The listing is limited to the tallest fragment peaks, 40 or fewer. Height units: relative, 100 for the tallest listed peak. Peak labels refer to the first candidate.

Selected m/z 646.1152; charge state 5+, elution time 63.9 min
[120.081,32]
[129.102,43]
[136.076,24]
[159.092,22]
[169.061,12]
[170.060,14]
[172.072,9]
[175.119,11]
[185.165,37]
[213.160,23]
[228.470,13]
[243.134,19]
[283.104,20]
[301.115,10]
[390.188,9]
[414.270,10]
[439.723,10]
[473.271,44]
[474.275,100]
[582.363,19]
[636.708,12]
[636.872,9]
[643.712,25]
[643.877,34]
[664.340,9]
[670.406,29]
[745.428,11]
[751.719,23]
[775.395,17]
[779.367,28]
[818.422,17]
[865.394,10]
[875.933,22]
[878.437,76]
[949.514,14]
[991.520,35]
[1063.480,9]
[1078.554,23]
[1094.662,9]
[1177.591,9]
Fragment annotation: [(670.406, "y5+"), (1078.554, "y17++"), (751.719, "y18+++"), (159.092, "immonium W"), (175.119, "y1+")]
Sequence: EKEPEETMPDKNEEEEEELLKPVWIR
How sure: 60%
Next best: none
Measured neutral mass: 3225.540 Da

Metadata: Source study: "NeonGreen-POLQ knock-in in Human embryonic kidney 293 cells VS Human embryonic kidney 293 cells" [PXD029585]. This one is from Homo sapiens. Protease used: trypsin. Instrument: Orbitrap Exploris 480; fragmentation: HCD.